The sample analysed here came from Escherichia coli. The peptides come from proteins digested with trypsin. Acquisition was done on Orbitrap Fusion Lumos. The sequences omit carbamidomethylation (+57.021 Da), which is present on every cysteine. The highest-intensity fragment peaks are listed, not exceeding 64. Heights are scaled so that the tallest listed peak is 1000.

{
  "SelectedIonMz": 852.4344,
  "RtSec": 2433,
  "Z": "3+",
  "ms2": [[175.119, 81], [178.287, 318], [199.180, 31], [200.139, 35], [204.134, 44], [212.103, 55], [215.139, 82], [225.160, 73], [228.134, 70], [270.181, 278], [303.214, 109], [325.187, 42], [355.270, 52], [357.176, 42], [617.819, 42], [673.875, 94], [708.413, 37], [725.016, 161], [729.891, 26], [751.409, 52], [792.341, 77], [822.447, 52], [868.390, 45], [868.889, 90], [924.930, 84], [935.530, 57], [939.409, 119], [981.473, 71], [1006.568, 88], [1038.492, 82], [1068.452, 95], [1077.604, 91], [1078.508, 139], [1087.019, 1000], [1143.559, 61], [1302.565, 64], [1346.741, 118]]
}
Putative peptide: VGLLPNLINRYPHEFSGGQCQR
Assignment confidence: 0.99
Also possible: none found
PTMs: only the fixed ones; Calculated monoisotopic mass: 2554.2863 Da; Mass error: -1.9 ppm; Bonds covered: 11 of 21; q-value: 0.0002; Order not shown by the fragments: V1-L3, N9-Y11, P12-H13, S16-Q21
Annotation: 175.119 = y1; 792.341 = y7; 939.409 = y8; 1068.452 = y9; 1302.565 = y11; 868.390 = y14²⁺; 924.930 = y15²⁺; 981.473 = y16²⁺; 1038.492 = y17²⁺; 1087.019 = y18²⁺; 1143.559 = y19²⁺; 270.181 = b3; 1078.508 = y18-NH3²⁺; 200.139 = internal-NL-CO; 212.103 = internal-PN; 228.134 = internal-NL; 325.187 = internal-LPN; 708.413 = internal-PNLINR; 868.889 = y14²⁺ isotope